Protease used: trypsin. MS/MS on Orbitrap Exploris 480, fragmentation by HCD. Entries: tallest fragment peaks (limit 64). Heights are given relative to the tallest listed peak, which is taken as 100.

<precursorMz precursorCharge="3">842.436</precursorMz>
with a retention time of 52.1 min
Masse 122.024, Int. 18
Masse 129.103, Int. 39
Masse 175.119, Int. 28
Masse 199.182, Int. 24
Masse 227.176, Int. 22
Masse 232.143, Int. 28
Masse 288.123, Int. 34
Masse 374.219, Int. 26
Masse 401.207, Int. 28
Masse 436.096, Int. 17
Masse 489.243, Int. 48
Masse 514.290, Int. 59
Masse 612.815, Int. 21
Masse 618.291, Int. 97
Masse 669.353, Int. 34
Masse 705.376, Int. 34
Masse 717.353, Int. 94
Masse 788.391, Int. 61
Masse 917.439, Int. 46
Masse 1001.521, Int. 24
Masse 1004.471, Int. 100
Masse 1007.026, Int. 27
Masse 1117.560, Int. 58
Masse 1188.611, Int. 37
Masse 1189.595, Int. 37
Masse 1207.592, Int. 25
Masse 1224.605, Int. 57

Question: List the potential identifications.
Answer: {"ILSAEPDSPGSLGIAISEAVEDAAGR": 0.99}

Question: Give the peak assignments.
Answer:
* 1004.471 = y10
* 618.291 = y6
* 717.353 = y7
* 788.391 = y8
* 514.290 = b5
* 1117.560 = y11
* 1224.605 = b13
* 489.243 = y5
* 917.439 = y9
* 1188.611 = y12
* 288.123 = SAE internal
* 175.119 = y1
* 232.143 = y2
* 401.207 = LSAE internal
* 374.219 = y4
* 199.182 = a2
* 227.176 = b2